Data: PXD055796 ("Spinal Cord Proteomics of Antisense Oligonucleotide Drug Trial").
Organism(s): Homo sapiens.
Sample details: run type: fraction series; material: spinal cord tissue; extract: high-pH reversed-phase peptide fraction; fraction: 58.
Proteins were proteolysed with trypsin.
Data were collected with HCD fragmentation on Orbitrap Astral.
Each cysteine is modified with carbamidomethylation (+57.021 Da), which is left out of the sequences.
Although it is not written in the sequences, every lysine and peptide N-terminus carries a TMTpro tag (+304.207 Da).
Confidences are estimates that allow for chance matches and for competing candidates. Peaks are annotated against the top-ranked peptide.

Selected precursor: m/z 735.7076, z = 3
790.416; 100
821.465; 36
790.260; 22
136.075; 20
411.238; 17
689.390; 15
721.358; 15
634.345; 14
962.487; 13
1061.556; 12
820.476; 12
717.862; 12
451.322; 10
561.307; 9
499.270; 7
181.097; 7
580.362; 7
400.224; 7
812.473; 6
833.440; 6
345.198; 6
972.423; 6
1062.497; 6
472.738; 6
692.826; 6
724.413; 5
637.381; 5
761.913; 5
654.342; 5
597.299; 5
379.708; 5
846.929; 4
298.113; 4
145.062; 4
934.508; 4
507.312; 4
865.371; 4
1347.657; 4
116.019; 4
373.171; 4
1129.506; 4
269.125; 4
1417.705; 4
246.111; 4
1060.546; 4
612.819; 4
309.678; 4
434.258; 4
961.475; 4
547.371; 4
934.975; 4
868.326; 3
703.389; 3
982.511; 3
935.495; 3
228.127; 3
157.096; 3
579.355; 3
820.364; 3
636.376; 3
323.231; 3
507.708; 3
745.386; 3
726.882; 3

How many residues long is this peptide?
The peptide has 15 residues.

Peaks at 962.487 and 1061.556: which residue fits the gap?
That is a gap of 99.069, so it matches valine (V) (residue mass 99.068).

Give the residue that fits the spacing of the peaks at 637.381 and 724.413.
They sit 87.032 apart, and that matches serine (S) (residue mass 87.032).

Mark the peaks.
451.322 y(1)+, 580.362 y(2)+, 637.381 y(3)+, 724.413 y(4)+, 821.465 y(5)+, 411.238 y(5)++, 689.390 b(4)+, 833.440 b(6)+, 962.487 b(7)+, 1061.556 b(8)+, 373.171 int SGEV, 136.075 imm(Y)

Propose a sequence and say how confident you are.
QQGASGEVYCPSGEK
Est. probability: 99%

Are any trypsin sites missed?
No site was missed.